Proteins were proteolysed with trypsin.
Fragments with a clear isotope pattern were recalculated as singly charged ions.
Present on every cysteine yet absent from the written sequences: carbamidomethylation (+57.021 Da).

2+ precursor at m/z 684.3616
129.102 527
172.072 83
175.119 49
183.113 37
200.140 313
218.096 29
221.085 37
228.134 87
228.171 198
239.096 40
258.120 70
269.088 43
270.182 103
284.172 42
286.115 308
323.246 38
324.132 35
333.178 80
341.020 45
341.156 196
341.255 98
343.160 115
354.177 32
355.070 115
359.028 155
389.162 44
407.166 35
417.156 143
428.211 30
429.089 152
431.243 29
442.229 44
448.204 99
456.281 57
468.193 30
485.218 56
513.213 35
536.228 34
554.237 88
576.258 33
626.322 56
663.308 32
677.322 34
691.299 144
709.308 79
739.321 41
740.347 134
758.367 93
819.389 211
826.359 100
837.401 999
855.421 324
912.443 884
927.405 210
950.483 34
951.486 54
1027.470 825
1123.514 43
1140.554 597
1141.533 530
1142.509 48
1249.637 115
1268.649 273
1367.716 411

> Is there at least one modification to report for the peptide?
Nope.

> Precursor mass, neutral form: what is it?
1366.709 Da = 2 × (m/z − 1.00728).

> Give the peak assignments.
912.443 [y8]; 1027.470 [y9]; 1140.554 [y10]; 1367.716 [precursor]; 855.421 [y7]; 1268.649 [y11]; 228.171 [b2]; 341.255 [b3]; 758.367 [y6]; 456.281 [b4]; 175.119 [y1]; 323.246 [b3-H2O]; 428.211 [y7++]

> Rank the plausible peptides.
{"VKIDGPPEEVER": "near certain, 99%"}